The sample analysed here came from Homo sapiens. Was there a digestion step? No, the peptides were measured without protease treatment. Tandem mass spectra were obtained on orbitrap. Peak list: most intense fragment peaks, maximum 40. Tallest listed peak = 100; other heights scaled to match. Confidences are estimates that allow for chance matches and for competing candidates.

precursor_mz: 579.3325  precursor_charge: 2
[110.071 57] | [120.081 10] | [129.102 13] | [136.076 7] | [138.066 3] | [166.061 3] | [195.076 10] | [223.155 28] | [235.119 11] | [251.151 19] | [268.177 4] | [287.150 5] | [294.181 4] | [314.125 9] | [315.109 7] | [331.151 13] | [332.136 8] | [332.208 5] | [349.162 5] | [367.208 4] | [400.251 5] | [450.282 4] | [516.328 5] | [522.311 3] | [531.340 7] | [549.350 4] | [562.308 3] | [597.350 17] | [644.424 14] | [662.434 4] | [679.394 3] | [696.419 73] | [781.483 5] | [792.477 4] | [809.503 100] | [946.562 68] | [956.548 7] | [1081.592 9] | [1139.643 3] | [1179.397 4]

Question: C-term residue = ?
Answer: The residue is phenylalanine (F).

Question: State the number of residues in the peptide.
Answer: Residues: 9.

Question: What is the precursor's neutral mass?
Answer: 1156.650 Da, found by subtracting 1.00728 from the m/z and multiplying the difference by 2.

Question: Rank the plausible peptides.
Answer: NPHLVFRKF
Reliability: confident, 99%

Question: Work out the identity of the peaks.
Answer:
  809.50 y6
  696.42 y5
  946.56 y7
  110.07 H immonium
  223.16 int. HL-CO
  251.15 int. HL
  597.35 y4
  331.15 b3-H2O
  235.12 int. PH
  195.08 b2-NH3
  120.08 F immonium
  332.14 b3-NH3
  531.34 int. VFRK
  516.33 int. LVFR
  349.16 b3
  792.48 y6-NH3
  294.18 y2
  450.28 y3
  522.31 y8²⁺
  679.39 y5-NH3